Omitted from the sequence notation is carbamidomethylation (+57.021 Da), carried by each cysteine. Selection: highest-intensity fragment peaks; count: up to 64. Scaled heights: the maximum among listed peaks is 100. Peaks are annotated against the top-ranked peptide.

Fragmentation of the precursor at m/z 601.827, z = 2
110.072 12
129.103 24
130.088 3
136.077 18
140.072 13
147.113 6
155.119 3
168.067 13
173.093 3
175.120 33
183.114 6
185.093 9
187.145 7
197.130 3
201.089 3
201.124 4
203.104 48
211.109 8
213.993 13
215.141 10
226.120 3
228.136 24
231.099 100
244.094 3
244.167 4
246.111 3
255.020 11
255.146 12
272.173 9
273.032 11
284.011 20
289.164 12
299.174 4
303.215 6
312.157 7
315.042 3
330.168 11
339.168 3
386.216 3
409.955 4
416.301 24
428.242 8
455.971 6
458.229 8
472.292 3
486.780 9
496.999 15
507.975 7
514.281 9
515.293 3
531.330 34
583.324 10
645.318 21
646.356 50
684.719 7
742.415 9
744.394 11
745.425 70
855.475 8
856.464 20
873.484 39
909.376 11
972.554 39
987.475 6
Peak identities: 231.099 -> b2 | 745.425 -> y6 | 646.356 -> y5 | 203.104 -> a2 | 972.554 -> y8 | 873.484 -> y7 | 531.330 -> y4 | 175.120 -> y1 | 416.301 -> y3 | 228.136 -> internal-VQ | 856.464 -> y7-NH3 | 330.168 -> b3 | 486.780 -> y8 2+ | 855.475 -> y7-H2O | 428.242 -> y7-H2O 2+ | 458.229 -> b4 | 312.157 -> b3-H2O | 303.215 -> y2
Call: TEVQVDDIKR - 99%
Mods: none
Molecular formula: C50H87N15O19
Monoisotopic mass: 1201.6303 Da
Protein: RuvB-like 2 (RUVBL2, Q9Y230)
Location: 419-428
Neutral mass: 1201.639 Da

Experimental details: The specimen is from Homo sapiens. The data were collected using HCD fragmentation.